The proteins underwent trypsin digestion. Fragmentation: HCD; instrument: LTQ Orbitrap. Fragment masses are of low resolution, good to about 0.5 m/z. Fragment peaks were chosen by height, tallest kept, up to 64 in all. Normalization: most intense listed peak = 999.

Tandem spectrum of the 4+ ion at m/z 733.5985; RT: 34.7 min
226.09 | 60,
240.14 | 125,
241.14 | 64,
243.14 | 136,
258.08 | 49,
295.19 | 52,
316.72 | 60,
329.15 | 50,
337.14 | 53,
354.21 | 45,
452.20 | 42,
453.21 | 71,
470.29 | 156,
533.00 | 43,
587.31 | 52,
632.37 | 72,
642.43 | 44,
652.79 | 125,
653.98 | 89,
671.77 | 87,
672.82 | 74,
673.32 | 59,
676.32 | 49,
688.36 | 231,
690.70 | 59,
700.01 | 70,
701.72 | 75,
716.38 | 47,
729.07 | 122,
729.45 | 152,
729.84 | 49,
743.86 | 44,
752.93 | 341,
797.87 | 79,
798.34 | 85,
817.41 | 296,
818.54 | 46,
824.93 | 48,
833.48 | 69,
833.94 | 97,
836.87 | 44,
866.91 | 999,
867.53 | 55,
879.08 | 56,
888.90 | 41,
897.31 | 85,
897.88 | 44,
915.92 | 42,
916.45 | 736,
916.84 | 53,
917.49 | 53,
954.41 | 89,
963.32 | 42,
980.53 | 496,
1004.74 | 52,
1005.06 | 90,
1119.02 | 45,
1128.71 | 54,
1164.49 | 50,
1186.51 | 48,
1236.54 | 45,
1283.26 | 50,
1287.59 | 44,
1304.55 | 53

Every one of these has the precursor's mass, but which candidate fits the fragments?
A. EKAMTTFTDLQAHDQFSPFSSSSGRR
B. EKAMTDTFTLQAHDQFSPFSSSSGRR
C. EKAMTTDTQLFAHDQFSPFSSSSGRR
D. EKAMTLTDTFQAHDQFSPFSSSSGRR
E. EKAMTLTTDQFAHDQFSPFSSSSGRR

Best fit: B

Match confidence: 0.99
Marked peaks: 980.53 (y9); 671.77 (y12^2+); 798.34 (y14^2+); 833.48 (y15^2+); 897.31 (y16^2+); 954.41 (y17^2+); 1004.74 (y18^2+); 1128.71 (y20^2+); 752.93 (y20^3+); 1236.54 (y22^2+); 258.08 (b2); 329.15 (b3); 676.32 (b6); 632.37 (y6-17); 240.14 (b2-18)